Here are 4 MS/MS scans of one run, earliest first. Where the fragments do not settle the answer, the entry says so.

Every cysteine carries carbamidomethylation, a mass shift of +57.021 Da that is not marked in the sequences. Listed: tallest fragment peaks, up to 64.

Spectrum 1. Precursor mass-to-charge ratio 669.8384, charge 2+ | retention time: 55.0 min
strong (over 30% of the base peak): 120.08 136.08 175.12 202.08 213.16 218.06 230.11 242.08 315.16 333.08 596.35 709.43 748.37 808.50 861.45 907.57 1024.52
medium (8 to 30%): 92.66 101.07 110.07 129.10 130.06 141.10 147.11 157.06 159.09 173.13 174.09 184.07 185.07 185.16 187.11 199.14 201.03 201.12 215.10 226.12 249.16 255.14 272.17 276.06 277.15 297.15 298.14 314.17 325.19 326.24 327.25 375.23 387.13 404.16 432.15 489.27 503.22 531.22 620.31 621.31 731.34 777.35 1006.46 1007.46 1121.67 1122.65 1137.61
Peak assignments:
mz,ion
101.07,Q immonium
129.10,y1-H2O
136.08,Y immonium
147.11,y1
174.09,a2
184.07,b2-H2O
202.08,b2
297.15,b3-H2O
298.14,b3-NH3
315.16,b3
375.23,y3
489.27,y4
620.31,y5
731.34,y6-NH3
748.37,y6
861.45,y7
1024.52,y8
1137.61,y9
Top candidate: NSLYLQMNS(+27.99)LK
Confidence: 85%
Not ruled out: n/a

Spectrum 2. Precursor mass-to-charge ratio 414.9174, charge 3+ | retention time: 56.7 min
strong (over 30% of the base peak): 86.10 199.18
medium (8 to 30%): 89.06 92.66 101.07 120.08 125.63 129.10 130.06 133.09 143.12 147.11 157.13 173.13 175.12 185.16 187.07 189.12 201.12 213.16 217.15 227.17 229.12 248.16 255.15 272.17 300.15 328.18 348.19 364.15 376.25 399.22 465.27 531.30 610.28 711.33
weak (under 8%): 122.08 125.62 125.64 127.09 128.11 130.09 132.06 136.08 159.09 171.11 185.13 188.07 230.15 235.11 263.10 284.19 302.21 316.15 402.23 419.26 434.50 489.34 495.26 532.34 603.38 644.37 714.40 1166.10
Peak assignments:
mz,ion
86.10,L/I immonium
101.07,Q immonium
129.10,y1-H2O
130.09,y1-NH3
147.11,y1
185.16,a2
213.16,b2
230.15,y2-H2O
248.16,y2
300.15,int. LDA
328.18,b3
399.22,b4
402.23,y3-NH3
419.26,y3
532.34,y4
603.38,y5
714.40,y6-NH3
Top candidate: VLDALQAIK(+43.01)TK
Confidence: 90%
Not ruled out: n/a

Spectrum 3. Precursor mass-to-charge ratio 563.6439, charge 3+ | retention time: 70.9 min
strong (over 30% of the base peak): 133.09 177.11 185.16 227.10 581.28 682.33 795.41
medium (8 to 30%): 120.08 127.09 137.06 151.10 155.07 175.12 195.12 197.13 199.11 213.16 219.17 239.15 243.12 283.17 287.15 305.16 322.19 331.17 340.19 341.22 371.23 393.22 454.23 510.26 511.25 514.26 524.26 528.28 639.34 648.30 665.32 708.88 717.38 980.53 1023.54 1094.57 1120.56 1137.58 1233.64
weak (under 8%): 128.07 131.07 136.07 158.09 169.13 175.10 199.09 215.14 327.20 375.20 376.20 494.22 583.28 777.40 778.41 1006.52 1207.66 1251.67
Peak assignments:
mz,ion
120.08,F immonium
158.09,y1-NH3
175.12,y1
185.16,a2
197.13,int. LT-H2O
213.16,b2
215.14,int. LT
227.10,int. PE
305.16,y2-NH3
322.19,y2
340.19,int. IPE
376.20,y3-NH3
393.22,y3
454.23,int. PELN
511.25,int. PELNG
524.26,y4
581.28,y5
682.33,y6
777.40,y7-H2O
795.41,y7
1006.52,y9-NH3
1023.54,y9
1120.56,y10-NH3
1137.58,y10
1233.64,y11-NH3
Top candidate: VIPELNGK(+43.01)LTGMAFR
Confidence: 80%
Not ruled out: (+43.01)-VIPELNGKLTGMAFR, 5%

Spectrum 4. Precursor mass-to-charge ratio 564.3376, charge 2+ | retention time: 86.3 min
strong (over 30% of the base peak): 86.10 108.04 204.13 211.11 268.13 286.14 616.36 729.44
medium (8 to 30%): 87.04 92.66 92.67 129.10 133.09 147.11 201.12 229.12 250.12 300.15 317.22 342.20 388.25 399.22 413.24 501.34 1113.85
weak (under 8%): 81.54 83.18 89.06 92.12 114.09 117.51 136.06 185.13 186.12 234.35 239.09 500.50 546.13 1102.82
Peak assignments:
mz,ion
86.10,L/I immonium
114.09,a1
129.10,y1-H2O
147.11,y1
185.13,int. LA
186.12,y2-H2O
201.12,a2
204.13,y2
211.11,b2-H2O
229.12,b2
268.13,b3-H2O
286.14,b3
300.15,int. DLA
317.22,y3
342.20,int. LLD
388.25,y4
399.22,b4
413.24,int. LDLA
501.34,y5
616.36,y6
729.44,y7
Top candidate: (+27.99)-LSGLLDLALGK
Confidence: 80%
Not ruled out: LS(+27.99)GLLDLALGK, 10%

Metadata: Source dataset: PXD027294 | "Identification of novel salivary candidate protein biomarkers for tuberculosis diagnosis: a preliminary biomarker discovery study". The sample was obtained from Homo sapiens. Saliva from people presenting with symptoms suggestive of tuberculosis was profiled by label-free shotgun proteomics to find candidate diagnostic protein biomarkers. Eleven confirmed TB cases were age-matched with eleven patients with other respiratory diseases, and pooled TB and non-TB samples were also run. Salivary proteins methanol/chloroform precipitated, FASP trypsin digestion, C18 desalting; nanoLC C18 (60 min 6-40% acetonitrile gradient) on Q Exactive Orbitrap, top-10 data-dependent acquisition, positive mode. Conditions of this sample: material: saliva. Proteins were proteolysed with trypsin. Run on Q Exactive, fragmented with HCD.